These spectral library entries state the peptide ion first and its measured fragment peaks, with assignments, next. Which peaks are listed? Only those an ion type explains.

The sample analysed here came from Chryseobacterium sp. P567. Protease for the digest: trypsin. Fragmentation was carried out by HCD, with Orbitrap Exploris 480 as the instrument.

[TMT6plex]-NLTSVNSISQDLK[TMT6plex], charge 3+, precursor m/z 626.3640
159.113 <0.05> [SV-28 internal];
173.128 <0.12> [SI-28 internal];
174.087 <0.04> [NS-28 internal];
184.072 <0.19> [NS-18 internal];
187.108 <0.04> [SV internal];
198.087 <0.03> [SQ-18 internal];
201.123 <0.08> [SI internal];
202.081 <0.17> [NS internal];
214.119 <0.07> [VN internal];
216.098 <0.18> [SQ internal];
230.170 <0.33> [cleaved tag];
244.093 <0.04> [QD internal];
270.145 <0.06> [TSV-18 internal];
283.140 <0.06> [SVN-18 internal];
288.155 <0.03> [TSV internal];
301.150 <0.05> [SVN internal];
331.125 <0.16> [SQD internal];
344.213 <0.12> [b(1)];
357.721 <0.10> [y(4)-18(2+)];
376.276 <0.96> [y(1)];
401.729 <0.03> [y(5)-17(2+)];
429.302 <0.05> [a(2)];
457.297 <0.19> [b(2)];
489.360 <0.91> [y(2)];
530.351 <0.02> [a(3)];
540.335 <0.06> [b(3)-18];
558.344 <0.35> [b(3)];
586.378 <0.03> [y(3)-18];
604.386 <0.79> [y(3)];
617.384 <0.06> [a(4)];
645.377 <0.75> [b(4)];
714.434 <0.05> [y(4)-18];
715.418 <0.17> [y(4)-17];
716.452 <0.11> [a(5)];
726.434 <0.15> [b(5)-18];
732.446 <0.29> [y(4)];
744.445 <0.61> [b(5)];
801.465 <0.07> [y(5)-18];
802.453 <0.09> [y(5)-17];
819.476 <1.00> [y(5)];
830.495 <0.03> [a(6)];
858.487 <0.47> [b(6)];
917.525 <0.11> [a(7)];
927.509 <0.49> [b(7)-18];
932.561 <0.05> [y(6)];
945.519 <0.54> [b(7)];
1019.595 <0.03> [y(7)];
1030.606 <0.04> [a(8)];
1040.591 <0.05> [b(8)-18];
1058.604 <0.07> [b(8)];
1127.624 <0.03> [b(9)-18];
1145.639 <0.03> [b(9)]
Match confidence: high

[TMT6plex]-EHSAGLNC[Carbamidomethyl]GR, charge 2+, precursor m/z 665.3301
110.071 <0.22> [immonium H];
112.087 <0.10> [immonium R-17];
133.043 <0.08> [immonium C(cam)];
158.092 <0.16> [y(1)-17];
175.119 <0.28> [y(1)];
215.114 <0.04> [y(2)-17];
218.060 <0.03> [C[Carbamidomethyl]G internal];
225.098 <0.06> [HS internal];
230.170 <0.59> [cleaved tag];
232.140 <0.11> [y(2)];
275.081 <0.08> [NC[Carbamidomethyl] internal];
331.218 <0.40> [a(1)];
356.185 <0.25> [b(5)(2+)];
359.213 <0.74> [b(1)];
375.145 <0.14> [y(3)-17];
392.171 <0.07> [y(3)];
412.728 <0.08> [b(6)(2+)];
468.276 <0.16> [a(2)];
469.749 <0.18> [b(7)(2+)];
477.223 <0.09> [y(9)-18(2+)];
478.262 <0.04> [b(2)-18];
486.228 <0.15> [y(9)(2+)];
489.187 <0.13> [y(4)-17];
496.272 <0.39> [b(2)];
506.214 <0.09> [y(4)];
549.763 <0.10> [b(8)(2+)];
555.308 <0.07> [a(3)];
565.293 <0.04> [b(3)-18];
578.272 <0.04> [b(9)(2+)];
583.304 <0.25> [b(3)];
619.299 <0.04> [y(5)];
626.351 <0.05> [a(4)];
636.330 <0.05> [b(4)-18];
654.341 <0.20> [b(4)];
656.325 <0.32> [parent-18(2+)];
659.295 <0.04> [y(6)-17];
676.320 <0.22> [y(6)];
711.363 <0.36> [b(5)];
730.331 <0.03> [y(7)-17];
747.357 <0.37> [y(7)];
796.449 <0.10> [a(6)];
816.374 <0.04> [y(8)-18];
817.364 <0.06> [y(8)-17];
824.445 <0.21> [b(6)];
834.387 <0.69> [y(8)];
910.496 <0.03> [a(7)];
938.490 <0.28> [b(7)];
953.439 <0.03> [y(9)-18];
954.422 <0.09> [y(9)-17];
971.447 <1.00> [y(9)];
1098.516 <0.03> [b(8)]
Match confidence: high

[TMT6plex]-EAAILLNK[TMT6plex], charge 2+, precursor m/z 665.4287
230.170 <1.00> [cleaved tag];
331.218 <0.13> [a(1)];
359.213 <0.27> [b(1)];
376.276 <0.91> [y(1)];
430.251 <0.20> [b(2)];
473.292 <0.12> [a(3)];
490.319 <0.28> [y(2)];
501.287 <0.37> [b(3)];
586.374 <0.08> [y(3)-17];
603.403 <0.27> [y(3)];
614.370 <0.41> [b(4)];
656.919 <0.09> [parent-17(2+)];
716.493 <0.24> [y(4)];
727.454 <0.35> [b(5)];
829.571 <0.15> [y(5)];
840.537 <0.16> [b(6)];
900.617 <0.12> [y(6)];
954.591 <0.09> [b(7)];
971.643 <0.17> [y(7)]
Match confidence: high

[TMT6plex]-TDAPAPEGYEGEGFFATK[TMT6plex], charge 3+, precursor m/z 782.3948
120.081 <0.31> [immonium F];
136.075 <0.38> [immonium Y];
159.076 <0.02> [DA-28 internal];
177.102 <0.04> [GF-28 internal];
187.071 <0.10> [DA internal];
191.118 <0.02> [FA-28 internal];
193.097 <0.08> [GY-28 internal];
199.107 <0.04> [PE-28 internal];
205.097 <0.01> [GF internal];
219.113 <0.01> [FA internal];
221.092 <0.04> [GY internal];
227.102 <0.12> [PE internal];
230.170 <0.14> [cleaved tag];
244.092 <0.05> [GEG internal];
265.118 <0.02> [YE-28 internal];
267.149 <0.03> [FF-28 internal];
284.124 <0.21> [DAP internal];
293.113 <0.03> [YE internal];
295.143 <0.02> [FF internal];
298.103 <0.03> [EGE-18 internal];
316.112 <0.01> [EGE internal];
331.218 <0.02> [b(1)];
334.138 <0.01> [EGF internal];
339.212 <0.02> [y(4)-18(2+)];
350.134 <0.04> [EGY internal];
352.165 <0.02> [GFF internal];
373.132 <0.01> [EGEG internal];
376.275 <0.26> [y(1)];
446.244 <0.20> [b(2)];
447.187 <0.03> [PEGY internal];
459.313 <0.02> [y(2)-18];
477.323 <0.41> [y(2)];
489.286 <0.03> [a(3)];
517.281 <0.25> [b(3)];
530.350 <0.04> [y(3)-18];
548.360 <0.47> [y(3)];
576.229 <0.08> [PEGYE internal];
614.334 <0.10> [b(4)];
633.250 <0.03> [PEGYEG internal];
657.376 <0.16> [a(5)];
667.361 <0.02> [b(5)-18];
677.418 <0.03> [y(4)-18];
685.371 <1.00> [b(5)];
695.428 <0.46> [y(4)];
842.495 <0.10> [y(5)];
881.506 <0.01> [y(6)-18];
883.469 <0.03> [a(7)];
899.517 <0.20> [y(6)];
911.465 <0.18> [b(7)];
950.475 <0.01> [y(16)(2+)];
968.487 <0.31> [b(8)];
1028.557 <0.03> [y(7)];
1067.571 <0.02> [y(8)-18];
1085.582 <0.10> [y(8)];
1103.556 <0.05> [a(9)];
1131.551 <0.12> [b(9)];
1196.610 <0.01> [y(9)-18];
1214.623 <0.03> [y(9)];
1232.600 <0.01> [a(10)];
1260.594 <0.06> [b(10)];
1317.608 <0.02> [b(11)];
1446.657 <0.02> [b(12)];
1503.678 <0.03> [b(13)]
Match confidence: high

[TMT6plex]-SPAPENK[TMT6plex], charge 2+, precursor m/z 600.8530
141.102 <0.05> [PA-28 internal];
169.097 <0.05> [PA internal];
199.108 <0.02> [PE-28 internal];
227.102 <0.04> [PE internal];
230.170 <1.00> [cleaved tag];
289.207 <0.35> [a(1)];
317.202 <0.81> [b(1)];
341.145 <0.04> [PEN internal];
350.195 <0.02> [y(4)-17(2+)];
358.710 <0.24> [y(4)(2+)];
376.276 <0.20> [y(1)];
394.229 <0.04> [y(5)(2+)];
414.256 <0.03> [b(2)];
442.753 <0.03> [y(6)(2+)];
457.297 <0.17> [a(3)];
473.292 <0.03> [y(2)-17];
485.292 <0.35> [b(3)];
490.318 <0.29> [y(2)];
591.847 <0.16> [parent-18(2+)];
619.360 <0.08> [y(3)];
683.393 <0.02> [a(5)];
711.388 <0.10> [b(5)];
716.414 <0.96> [y(4)];
787.450 <0.16> [y(5)];
825.428 <0.06> [b(6)];
867.477 <0.03> [y(6)-17];
884.503 <0.93> [y(6)]
Match confidence: high